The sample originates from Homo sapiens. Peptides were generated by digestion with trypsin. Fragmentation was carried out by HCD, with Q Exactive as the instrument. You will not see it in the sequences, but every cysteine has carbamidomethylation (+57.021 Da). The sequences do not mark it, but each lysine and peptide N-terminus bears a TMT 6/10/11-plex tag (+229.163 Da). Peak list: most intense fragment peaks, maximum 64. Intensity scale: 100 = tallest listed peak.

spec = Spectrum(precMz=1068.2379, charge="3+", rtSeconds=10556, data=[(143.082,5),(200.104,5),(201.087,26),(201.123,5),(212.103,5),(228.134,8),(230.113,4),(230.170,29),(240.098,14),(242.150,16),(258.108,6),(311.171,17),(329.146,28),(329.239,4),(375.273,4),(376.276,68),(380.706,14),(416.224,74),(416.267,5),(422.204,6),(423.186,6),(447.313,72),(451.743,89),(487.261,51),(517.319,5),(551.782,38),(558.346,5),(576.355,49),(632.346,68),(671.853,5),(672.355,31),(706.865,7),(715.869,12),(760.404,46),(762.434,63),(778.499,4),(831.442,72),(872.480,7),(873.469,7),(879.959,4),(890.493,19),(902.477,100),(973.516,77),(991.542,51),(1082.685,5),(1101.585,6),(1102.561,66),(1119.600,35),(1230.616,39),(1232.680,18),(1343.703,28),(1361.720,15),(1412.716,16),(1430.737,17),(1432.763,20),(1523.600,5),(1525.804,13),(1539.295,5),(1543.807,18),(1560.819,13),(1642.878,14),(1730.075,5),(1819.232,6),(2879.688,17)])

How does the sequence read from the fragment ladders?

The precursor is at m/z 1068.2379, its charge is 3+, and its neutral mass is 3201.692 Da.

y series, C-terminal residue first, counted from water plus a proton (19.018):
y1 376.276: +357.258 = K(+229.16)
y2 447.313: +71.037 = A
y3 576.355: +129.042 = E
y4 762.434: +186.079 = W
y5 890.493: +128.059 = Q
y6 991.542: +101.049 = T
y7 1119.600: +128.058 = Q
y8 1232.680: +113.080 = L/I
y9 1361.720: +129.040 = E
y10 1432.763: +71.043 = A
y11 1560.819: +128.056 = Q
Subtract the last y ion from the whole peptide (MH+): 1641.88 = an open gap

Beginning at a proton (1.007), read the b ions from the N-terminus:
b1 329.239: +328.232 = V with the terminal +229.16
b2 416.267: +87.028 = S
b3 517.319: +101.052 = T
b4 632.346: +115.027 = D
b5 760.404: +128.058 = Q
b6 831.442: +71.038 = A
b7 902.477: +71.035 = A
b8 973.516: +71.039 = A
b9 1102.561: +129.045 = E
b10 1230.616: +128.055 = Q
b11 1343.703: +113.087 = L/I
b12 1430.737: +87.034 = S
b13 1543.807: +113.070 = L/I
b14 1642.878: +99.071 = V

Peptide: VSTDQAAAEQLSLVQAELQTQWEAK | calculated mass: 3201.692 Da. The steps do not tell L from I, so the letters chosen there are not shown by the ladders.

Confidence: 99%
Ions assigned:
m/z 376.276: y1
m/z 447.313: y2
m/z 576.355: y3
m/z 762.434: y4
m/z 890.493: y5
m/z 991.542: y6
m/z 1119.600: y7
m/z 1232.680: y8
m/z 1361.720: y9
m/z 1432.763: y10
m/z 1560.819: y11
m/z 329.239: b1
m/z 416.267: b2
m/z 517.319: b3
m/z 632.346: b4
m/z 760.404: b5
m/z 831.442: b6
m/z 902.477: b7
m/z 973.516: b8
m/z 1102.561: b9
m/z 1230.616: b10
m/z 1343.703: b11
m/z 1430.737: b12
m/z 1543.807: b13
m/z 1642.878: b14
m/z 558.346: y3-H2O
m/z 872.480: y5-H2O
m/z 873.469: y5-NH3
m/z 1101.585: y7-H2O
m/z 672.355: y9-H2O++
m/z 1412.716: b12-H2O
m/z 1525.804: b13-H2O
m/z 143.082: internal-AA
m/z 200.104: internal-QA
m/z 201.087: internal-AE
m/z 201.123: internal-LS
m/z 212.103: internal-QT-H2O
m/z 228.134: internal-VQ
m/z 230.113: internal-QT
m/z 240.098: internal-EQ-H2O
m/z 242.150: internal-QL
m/z 258.108: internal-EQ
m/z 329.146: internal-AEQ
m/z 230.170: whole tag